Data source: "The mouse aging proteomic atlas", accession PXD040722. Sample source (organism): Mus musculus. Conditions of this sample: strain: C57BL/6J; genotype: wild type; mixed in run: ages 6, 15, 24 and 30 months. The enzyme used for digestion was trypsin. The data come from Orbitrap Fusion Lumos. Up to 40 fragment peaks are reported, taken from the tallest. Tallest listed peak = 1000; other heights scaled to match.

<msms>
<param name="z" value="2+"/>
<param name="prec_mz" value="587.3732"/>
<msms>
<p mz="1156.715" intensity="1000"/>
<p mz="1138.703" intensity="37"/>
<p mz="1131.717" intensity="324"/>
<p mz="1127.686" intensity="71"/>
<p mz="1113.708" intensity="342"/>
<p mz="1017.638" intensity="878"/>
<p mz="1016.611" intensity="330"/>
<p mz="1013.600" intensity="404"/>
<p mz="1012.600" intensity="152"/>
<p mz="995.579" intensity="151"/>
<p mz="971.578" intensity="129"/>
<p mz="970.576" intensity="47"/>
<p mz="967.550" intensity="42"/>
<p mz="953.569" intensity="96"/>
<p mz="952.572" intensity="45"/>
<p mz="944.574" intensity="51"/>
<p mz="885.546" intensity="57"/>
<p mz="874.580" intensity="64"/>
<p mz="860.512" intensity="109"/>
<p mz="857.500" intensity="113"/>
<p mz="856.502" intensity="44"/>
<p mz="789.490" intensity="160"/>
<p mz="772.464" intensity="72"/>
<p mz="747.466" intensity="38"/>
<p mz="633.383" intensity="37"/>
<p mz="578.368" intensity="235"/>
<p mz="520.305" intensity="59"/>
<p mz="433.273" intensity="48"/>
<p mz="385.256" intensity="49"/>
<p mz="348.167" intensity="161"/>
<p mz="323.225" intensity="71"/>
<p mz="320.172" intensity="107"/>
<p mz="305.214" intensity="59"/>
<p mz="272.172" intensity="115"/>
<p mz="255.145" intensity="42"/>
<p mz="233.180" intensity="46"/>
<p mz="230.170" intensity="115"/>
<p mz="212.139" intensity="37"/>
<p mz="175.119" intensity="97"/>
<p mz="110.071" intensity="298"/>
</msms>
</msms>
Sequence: [+304.2071]-GASIRIPR
ID confidence: very high
Competing matches: none
Mods: a TMTpro tag on the N-terminus
Molecular formula: C45[13C]7H93N15[15N]2O13
Precursor error: +0.4 ppm
Share of listed intensity explained: 16%
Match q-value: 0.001
Protein: Glutamine synthetase (Glul, P15105)
Species: Mus musculus
Neutral mass: 1172.732 Da
Ions assigned: y1+ 175.12 | y2+ 272.17 | y3+ 385.26 | b2+ 433.27 | b3+ 520.31 | b4+ 633.38 | b5+ 789.49 | y2-NH3+ 255.15 | b5-NH3+ 772.46 | b6-NH3+ 885.55 | precursor-H2O++ 578.37 | tag ion 305.21